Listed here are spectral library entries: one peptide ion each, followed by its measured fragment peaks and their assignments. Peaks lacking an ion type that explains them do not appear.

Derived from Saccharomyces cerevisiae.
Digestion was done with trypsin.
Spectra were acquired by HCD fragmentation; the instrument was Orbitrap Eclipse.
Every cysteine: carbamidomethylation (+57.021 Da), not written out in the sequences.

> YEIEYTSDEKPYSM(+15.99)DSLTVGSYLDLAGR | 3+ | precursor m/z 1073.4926
picco 243.13 int. 0.11 (internal-EI)
picco 265.12 int. 0.17 (a(2))
picco 293.11 int. 0.62 (b(2))
picco 406.20 int. 0.22 (b(3))
picco 416.26 int. 0.16 (y(4))
picco 507.25 int. 0.09 (a(4))
picco 531.30 int. 0.12 (y(5))
picco 535.24 int. 0.17 (b(4))
picco 644.38 int. 0.08 (y(6))
picco 807.44 int. 0.10 (y(7))
picco 894.48 int. 0.09 (y(8))
picco 951.49 int. 1.00 (y(9))
picco 1050.55 int. 0.31 (y(10))
picco 1109.54 int. 0.07 (y(20) 2+)
picco 1151.61 int. 0.42 (y(11))
picco 1264.68 int. 0.11 (y(12))
picco 1342.62 int. 0.10 (y(24) 2+)
picco 1351.71 int. 0.14 (y(13))
picco 1466.75 int. 0.10 (y(14))
picco 1596.74 int. 0.09 (y(15)-NH3)
Estimated probability: 99%

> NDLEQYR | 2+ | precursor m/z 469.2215
picco 175.12 int. 0.43 (y(1))
picco 202.08 int. 0.18 (a(2))
picco 230.08 int. 0.27 (b(2))
picco 326.13 int. 0.11 (b(3)-NH3)
picco 338.18 int. 0.11 (y(2))
picco 343.16 int. 0.15 (b(3))
picco 449.21 int. 0.09 (y(3)-NH3)
picco 466.24 int. 0.37 (y(3))
picco 577.27 int. 0.31 (y(4)-H2O)
picco 595.28 int. 1.00 (y(4))
picco 708.37 int. 0.64 (y(5))
picco 823.39 int. 0.21 (y(6))
Estimated probability: 99%

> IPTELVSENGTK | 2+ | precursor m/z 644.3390
picco 171.11 int. 0.14 (internal-PT-CO)
picco 183.15 int. 0.09 (a(2))
picco 199.11 int. 0.15 (internal-PT)
picco 211.14 int. 0.09 (b(2))
picco 310.14 int. 0.11 (internal-PTE-H2O)
picco 328.15 int. 0.18 (internal-PTE)
picco 419.22 int. 0.11 (y(4))
picco 441.23 int. 0.36 (b(4))
picco 530.26 int. 0.08 (y(5)-H2O)
picco 540.30 int. 0.09 (internal-PTELV)
picco 578.80 int. 0.12 (y(11)-H2O 2+)
picco 587.80 int. 1.00 (y(11) 2+)
picco 635.30 int. 0.62 (y(6))
picco 635.83 int. 0.11 (precursor-NH3 2+)
picco 734.37 int. 0.39 (y(7))
picco 847.45 int. 0.36 (y(8))
picco 958.48 int. 0.09 (y(9)-H2O)
picco 976.49 int. 0.41 (y(9))
picco 1059.54 int. 0.09 (y(10)-H2O)
picco 1077.54 int. 0.48 (y(10))
picco 1174.60 int. 0.24 (y(11))
Estimated probability: 99%